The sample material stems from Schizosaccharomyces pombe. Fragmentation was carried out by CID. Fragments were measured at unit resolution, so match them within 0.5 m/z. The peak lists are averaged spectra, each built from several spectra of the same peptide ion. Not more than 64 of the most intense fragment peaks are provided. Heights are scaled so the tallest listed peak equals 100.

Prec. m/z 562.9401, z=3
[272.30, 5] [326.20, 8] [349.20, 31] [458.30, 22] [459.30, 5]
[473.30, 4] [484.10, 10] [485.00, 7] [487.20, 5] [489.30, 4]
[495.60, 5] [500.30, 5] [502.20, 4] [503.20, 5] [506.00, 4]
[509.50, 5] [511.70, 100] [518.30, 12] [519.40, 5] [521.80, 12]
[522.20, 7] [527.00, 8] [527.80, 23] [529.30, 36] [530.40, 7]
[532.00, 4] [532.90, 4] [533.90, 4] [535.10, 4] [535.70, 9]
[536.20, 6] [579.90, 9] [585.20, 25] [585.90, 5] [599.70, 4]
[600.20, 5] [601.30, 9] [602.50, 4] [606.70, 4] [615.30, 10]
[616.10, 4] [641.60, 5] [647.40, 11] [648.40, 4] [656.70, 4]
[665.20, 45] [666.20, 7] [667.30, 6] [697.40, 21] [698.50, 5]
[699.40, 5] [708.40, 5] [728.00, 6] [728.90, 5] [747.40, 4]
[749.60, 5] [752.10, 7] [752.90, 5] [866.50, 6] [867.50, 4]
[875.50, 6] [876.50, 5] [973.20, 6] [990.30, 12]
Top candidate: YGPSLM(+15.99)PGGNPAAWPR (0.99)
Modified residues: oxidation on M6; Cleavages seen: 6 of 15; Source protein: 6-phosphogluconate dehydrogenase, decarboxylating (SPBC660.16, P78812); Taxon: Schizosaccharomyces pombe; Order taken from the database: Y1-L5, P7-N10, P11-A12, P15-R16
What each peak is:
511.70  y10++
665.20  b6
529.30  y4
349.20  y6++
585.20  y11++
458.30  y3
697.40  y6
990.30  b10
518.30  b5
647.40  b6-H2O
615.30  b13++
579.90  b12++
530.40  y4 isotope
666.20  b6 isotope
272.30  y2
500.30  b5-H2O
698.50  y6 isotope
519.40  b5 isotope
459.30  y3 isotope
648.40  b6-H2O isotope